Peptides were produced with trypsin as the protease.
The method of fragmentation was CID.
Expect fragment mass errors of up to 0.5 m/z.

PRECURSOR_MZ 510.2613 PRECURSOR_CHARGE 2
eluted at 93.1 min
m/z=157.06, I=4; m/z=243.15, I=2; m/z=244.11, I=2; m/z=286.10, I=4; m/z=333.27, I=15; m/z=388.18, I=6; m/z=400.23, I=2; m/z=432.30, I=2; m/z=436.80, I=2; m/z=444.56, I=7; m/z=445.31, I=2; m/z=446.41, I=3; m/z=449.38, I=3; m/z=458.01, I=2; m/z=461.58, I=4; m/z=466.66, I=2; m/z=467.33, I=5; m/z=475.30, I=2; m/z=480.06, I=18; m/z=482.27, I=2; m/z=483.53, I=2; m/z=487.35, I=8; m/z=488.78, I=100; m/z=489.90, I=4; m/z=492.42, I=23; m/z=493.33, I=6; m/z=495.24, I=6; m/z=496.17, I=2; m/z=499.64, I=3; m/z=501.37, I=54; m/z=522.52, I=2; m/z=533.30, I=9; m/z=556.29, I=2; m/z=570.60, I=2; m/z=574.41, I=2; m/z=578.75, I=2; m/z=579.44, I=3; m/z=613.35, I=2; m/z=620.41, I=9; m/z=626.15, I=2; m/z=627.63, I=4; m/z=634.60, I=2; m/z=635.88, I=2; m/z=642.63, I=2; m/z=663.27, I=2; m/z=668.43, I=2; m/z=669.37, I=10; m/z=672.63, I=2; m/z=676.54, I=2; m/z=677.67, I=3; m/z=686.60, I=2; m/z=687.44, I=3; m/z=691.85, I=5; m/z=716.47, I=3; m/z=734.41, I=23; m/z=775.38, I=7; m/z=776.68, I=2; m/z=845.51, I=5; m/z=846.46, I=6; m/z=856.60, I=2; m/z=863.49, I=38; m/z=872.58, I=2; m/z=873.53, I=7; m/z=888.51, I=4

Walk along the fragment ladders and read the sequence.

The precursor at m/z 510.2613, charge 2+, has a neutral mass of 1018.508 Da.

y series (read from the C-terminus; start 19.018, water plus a proton):
y2 333.27: +314.25 = possibly K/Q + W (order not shown)
y3 446.41: +113.14 = L/I
y4 533.30: +86.89 = S
y5 620.41: +87.11 = S
y6 734.41: +114.00 = N
y7 863.49: +129.08 = E
Between the last y ion and the whole peptide (MH+): 156.03 = possibly R, or G + V (order not shown)

b ladder (N-terminus first), start = proton (1.007):
b? 157.06: +156.05 = possibly R, or G + V (order not shown)
b? 286.10: +129.04 = E
b? 400.23: +114.13 = N
b? 487.35: +87.12 = S
b? 687.44: +200.09 = possibly A + E, or L/I + S, or T + V (order not shown)
b? 873.53: +186.09 = W
From the last b ion to the whole peptide (MH+, less water): 127.97 = K/Q

What the steps support is {156.05}ENSSLW(K/Q); they leave the rest open. Mass does not tell L from I, so L stands for either.

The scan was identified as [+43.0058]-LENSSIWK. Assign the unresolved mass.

[+43.0058]-L weighs 156.090, for the gap of 156.05.
Peptide mass: 1018.508 Da (calculated).

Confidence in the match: 85%
Peak assignments:
b1 157.06
b2 286.10
y2 333.27
b3 400.23
y3 446.41
b4 487.35
precursor-H2O(2+) 501.37
y4 533.30
y5 620.41
b6-H2O 669.37
b6 687.44
y6-H2O 716.47
y6 734.41
y7-NH3 846.46
y7 863.49
b7 873.53